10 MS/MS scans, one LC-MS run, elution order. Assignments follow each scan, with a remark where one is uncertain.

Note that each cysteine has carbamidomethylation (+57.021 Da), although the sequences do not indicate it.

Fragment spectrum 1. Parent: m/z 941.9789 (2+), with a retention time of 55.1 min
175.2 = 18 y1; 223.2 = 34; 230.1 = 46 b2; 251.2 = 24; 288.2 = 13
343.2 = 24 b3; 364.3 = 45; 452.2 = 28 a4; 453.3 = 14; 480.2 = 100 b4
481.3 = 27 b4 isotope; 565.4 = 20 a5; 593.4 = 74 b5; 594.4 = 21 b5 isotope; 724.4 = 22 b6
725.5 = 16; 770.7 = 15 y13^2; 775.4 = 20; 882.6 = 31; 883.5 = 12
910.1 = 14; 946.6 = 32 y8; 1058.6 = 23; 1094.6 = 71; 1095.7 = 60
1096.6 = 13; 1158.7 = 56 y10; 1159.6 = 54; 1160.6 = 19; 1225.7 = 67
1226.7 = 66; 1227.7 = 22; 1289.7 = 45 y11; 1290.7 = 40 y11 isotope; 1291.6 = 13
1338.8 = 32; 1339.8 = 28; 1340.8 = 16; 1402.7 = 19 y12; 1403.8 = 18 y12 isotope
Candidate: TQIHIMPDTPEIM[Oxidation]LAR with an M+1 precursor (likely, 75%); else TQIHIMPDTP[Oxidation]EIMLAR with an M+1 precursor (unlikely, 15%)
The site of the modification is ambiguous.

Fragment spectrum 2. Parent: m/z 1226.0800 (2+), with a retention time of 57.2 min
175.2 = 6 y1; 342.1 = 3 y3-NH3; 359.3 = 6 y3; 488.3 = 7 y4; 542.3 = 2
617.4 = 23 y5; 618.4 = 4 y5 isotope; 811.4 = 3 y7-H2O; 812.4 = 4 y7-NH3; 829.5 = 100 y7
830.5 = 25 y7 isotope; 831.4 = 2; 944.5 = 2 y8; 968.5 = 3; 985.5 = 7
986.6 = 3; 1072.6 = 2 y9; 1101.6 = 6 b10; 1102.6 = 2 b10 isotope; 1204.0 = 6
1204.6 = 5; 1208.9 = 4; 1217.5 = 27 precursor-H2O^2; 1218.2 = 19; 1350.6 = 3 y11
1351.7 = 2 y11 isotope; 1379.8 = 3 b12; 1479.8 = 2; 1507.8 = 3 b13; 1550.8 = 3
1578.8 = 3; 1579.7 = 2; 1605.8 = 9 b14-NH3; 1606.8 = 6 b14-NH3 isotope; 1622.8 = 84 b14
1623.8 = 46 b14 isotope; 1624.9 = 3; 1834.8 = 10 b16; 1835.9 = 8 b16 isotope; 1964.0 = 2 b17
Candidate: RILAQMTGTEFMQDPDEEALR (confident, 99%)
Modified residues: none; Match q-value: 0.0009; Stretches of unproven order: R1-E10, F11-M12, P15-D16, A19-L20

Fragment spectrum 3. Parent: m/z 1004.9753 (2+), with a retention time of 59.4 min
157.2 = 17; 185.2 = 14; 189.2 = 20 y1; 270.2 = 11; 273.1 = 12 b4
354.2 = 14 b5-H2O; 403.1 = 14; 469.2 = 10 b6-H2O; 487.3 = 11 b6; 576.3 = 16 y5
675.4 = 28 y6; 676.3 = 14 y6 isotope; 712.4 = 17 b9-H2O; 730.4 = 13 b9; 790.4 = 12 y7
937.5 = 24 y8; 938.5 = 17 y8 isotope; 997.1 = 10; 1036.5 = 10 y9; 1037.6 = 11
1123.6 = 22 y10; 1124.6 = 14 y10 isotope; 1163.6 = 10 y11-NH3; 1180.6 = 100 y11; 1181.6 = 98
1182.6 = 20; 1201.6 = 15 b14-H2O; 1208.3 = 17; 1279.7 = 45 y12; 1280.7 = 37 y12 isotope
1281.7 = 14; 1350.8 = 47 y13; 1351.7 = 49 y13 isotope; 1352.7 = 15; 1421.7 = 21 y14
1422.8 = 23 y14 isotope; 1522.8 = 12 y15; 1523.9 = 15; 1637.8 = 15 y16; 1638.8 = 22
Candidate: GTGGVDTAAVGSVFDVSNADR[Methyl] (probable, 85%); else GTGGVDTAAVGSVFDVSNAD[Methyl]R (unlikely, 5%)
The site of the modification is ambiguous.
Modified residues: methylation on R21; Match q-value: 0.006; Stretches of unproven order: G1-G4, S17-D20

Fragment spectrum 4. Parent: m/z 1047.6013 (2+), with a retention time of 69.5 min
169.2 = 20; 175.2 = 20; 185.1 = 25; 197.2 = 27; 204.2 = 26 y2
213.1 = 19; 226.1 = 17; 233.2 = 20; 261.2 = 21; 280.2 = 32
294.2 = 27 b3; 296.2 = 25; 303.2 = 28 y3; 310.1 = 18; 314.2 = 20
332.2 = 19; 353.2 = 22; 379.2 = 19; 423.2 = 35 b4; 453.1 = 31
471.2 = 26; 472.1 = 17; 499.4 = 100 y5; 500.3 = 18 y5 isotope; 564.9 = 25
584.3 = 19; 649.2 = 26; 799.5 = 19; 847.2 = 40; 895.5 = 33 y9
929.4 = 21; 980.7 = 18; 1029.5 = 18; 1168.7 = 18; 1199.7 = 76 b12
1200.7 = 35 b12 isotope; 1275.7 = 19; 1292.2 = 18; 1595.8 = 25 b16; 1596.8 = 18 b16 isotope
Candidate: PPVEPEPTPIAAPVTVPVVGK (probable, 90%)
Modified residues: none; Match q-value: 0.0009; Stretches of unproven order: P1-V3, P5-A12, P13-V16, P17-V18, G20-K21

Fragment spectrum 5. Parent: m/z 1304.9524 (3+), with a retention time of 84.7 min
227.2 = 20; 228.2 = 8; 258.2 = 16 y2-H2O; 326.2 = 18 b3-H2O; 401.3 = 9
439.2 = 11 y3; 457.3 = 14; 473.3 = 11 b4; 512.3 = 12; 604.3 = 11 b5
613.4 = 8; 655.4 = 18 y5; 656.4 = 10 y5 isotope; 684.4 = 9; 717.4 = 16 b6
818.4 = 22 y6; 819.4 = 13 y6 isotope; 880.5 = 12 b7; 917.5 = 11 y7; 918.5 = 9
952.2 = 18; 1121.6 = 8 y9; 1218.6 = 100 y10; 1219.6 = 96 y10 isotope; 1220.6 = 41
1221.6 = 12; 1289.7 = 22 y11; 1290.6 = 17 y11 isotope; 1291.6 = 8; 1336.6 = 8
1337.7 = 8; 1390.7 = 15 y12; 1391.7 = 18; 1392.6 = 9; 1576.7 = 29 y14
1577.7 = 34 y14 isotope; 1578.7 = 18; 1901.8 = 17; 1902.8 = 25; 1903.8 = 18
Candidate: SQQEMLYQ[Deamidated]TQVTAFVQEPKVGETAPGFVYSEYEK (unlikely, 20%); else SQQEMLYQTQVTAFVQ[Deamidated]EPKVGETAPGFVYSEYEK (unlikely, 15%); else SQQEMLYQTQVTAFVQEPKVGETAPGFVYSEYEK with an M+1 precursor (unlikely, 15%); else SQQEMLYQTQ[Deamidated]VTAFVQEPKVGETAPGFVYSEYEK (unlikely, 15%)

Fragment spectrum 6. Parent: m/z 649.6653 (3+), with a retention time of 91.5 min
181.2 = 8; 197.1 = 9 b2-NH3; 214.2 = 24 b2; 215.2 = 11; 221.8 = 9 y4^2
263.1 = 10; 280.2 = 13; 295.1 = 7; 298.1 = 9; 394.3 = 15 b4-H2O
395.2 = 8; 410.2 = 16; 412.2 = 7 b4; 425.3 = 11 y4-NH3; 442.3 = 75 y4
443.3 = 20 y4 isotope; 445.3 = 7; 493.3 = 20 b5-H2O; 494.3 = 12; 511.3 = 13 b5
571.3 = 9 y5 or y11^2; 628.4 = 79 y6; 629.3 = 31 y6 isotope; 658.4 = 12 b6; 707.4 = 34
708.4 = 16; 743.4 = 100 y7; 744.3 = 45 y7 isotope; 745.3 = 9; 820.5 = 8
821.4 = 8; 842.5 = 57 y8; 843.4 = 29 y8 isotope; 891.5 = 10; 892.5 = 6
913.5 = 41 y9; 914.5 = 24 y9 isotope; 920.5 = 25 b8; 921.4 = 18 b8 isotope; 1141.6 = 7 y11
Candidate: VNPTVFFDIAVDGEPLGR with an M+1 precursor (possible, 40%)

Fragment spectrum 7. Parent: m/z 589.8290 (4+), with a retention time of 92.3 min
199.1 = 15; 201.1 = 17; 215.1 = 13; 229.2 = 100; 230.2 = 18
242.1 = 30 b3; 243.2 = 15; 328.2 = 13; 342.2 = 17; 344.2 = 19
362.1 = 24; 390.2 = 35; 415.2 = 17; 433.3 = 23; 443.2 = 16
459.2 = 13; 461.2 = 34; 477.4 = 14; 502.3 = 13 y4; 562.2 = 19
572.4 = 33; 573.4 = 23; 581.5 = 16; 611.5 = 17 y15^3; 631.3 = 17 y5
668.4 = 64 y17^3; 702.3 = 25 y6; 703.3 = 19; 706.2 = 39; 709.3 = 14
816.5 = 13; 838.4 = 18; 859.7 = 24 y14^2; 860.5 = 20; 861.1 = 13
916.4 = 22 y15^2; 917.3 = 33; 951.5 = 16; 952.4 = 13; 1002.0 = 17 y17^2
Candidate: AGLLGLLEEMRDDKLAQ[Deamidated]LITR (possible, 60%)

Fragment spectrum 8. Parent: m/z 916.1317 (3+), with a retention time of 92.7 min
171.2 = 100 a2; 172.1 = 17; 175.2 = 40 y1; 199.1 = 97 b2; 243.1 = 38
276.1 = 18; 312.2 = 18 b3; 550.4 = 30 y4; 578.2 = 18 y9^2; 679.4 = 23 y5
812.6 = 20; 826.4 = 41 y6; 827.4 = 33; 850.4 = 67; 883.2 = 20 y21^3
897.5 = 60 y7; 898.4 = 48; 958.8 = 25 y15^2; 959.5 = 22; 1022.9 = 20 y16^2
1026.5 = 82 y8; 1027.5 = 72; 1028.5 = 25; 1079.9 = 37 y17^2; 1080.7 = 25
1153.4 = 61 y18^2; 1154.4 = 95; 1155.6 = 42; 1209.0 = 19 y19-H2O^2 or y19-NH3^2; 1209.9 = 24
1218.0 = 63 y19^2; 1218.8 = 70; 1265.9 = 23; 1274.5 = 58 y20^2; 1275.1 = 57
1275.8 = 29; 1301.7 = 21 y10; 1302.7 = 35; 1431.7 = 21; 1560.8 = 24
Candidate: VVIEFNKDQLEEFKEAFELFDR with an M+1 precursor (unlikely, 20%); else VVIEFNKDQ[Deamidated]LEEFKEAFELFDR (unlikely, 10%); else VVIEFN[Deamidated]KDQLEEFKEAFELFDR (unlikely, 5%)

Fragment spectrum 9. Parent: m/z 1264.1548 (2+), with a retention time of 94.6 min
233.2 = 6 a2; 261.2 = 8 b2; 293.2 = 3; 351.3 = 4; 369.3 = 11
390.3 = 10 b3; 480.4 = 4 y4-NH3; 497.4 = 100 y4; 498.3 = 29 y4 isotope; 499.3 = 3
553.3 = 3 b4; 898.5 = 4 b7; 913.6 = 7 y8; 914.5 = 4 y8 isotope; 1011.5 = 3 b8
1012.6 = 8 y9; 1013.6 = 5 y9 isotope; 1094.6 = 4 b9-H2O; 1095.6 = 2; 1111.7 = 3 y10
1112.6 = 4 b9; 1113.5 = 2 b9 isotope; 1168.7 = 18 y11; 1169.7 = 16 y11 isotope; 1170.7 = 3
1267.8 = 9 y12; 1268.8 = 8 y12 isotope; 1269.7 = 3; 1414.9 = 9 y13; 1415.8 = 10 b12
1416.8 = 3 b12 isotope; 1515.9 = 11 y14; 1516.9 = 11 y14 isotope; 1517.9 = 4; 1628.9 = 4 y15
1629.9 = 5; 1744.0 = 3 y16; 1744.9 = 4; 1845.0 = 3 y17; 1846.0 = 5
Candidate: FLEYETDLTFVGVVGMLDPPRK with an M+1 precursor (confident, 99%)
Modified residues: none; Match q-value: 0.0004; Stretches of unproven order: F1-L2, G15-D18, P19-K22

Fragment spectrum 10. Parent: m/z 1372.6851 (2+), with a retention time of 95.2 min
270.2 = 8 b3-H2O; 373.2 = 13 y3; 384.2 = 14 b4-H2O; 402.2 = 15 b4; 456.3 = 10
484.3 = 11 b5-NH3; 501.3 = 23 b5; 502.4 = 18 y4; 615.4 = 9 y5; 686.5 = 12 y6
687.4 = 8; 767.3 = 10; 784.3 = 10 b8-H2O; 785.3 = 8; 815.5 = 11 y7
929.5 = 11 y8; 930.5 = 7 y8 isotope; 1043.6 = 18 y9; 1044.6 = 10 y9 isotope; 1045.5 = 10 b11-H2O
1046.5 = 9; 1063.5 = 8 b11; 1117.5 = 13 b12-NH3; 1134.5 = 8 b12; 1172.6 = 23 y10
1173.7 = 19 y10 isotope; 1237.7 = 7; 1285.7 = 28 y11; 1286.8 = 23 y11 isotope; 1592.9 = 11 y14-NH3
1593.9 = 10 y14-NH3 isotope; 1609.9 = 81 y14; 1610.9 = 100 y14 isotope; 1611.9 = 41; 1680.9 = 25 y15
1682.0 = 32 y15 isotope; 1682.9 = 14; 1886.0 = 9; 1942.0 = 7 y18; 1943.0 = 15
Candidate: DATNVGDEGGFAPNILENNEALELLK with an M+1 precursor (probable, 85%)
Modified residues: none; Stretches of unproven order: D1-N4, G6-E8, G9-F11, P13-I15, L24-K26

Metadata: The specimen is from Homo sapiens. Label-free proteomic profiling of healthy human skeletal muscle biopsies from two groups, to describe molecular differences in muscle under physiological conditions. The proteomes of the two groups were compared as part of a combined morphological, transcriptomic and proteomic study. Sample details: material: skeletal muscle biopsy; clinical group: healthy (no neuromuscular disorder); extract: whole tissue protein lysate, tryptic digest. Peptides were produced with trypsin as the protease. Fragment spectra were generated by HCD and measured on Orbitrap Fusion Lumos. MS2 resolution: low (0.5 m/z tolerance).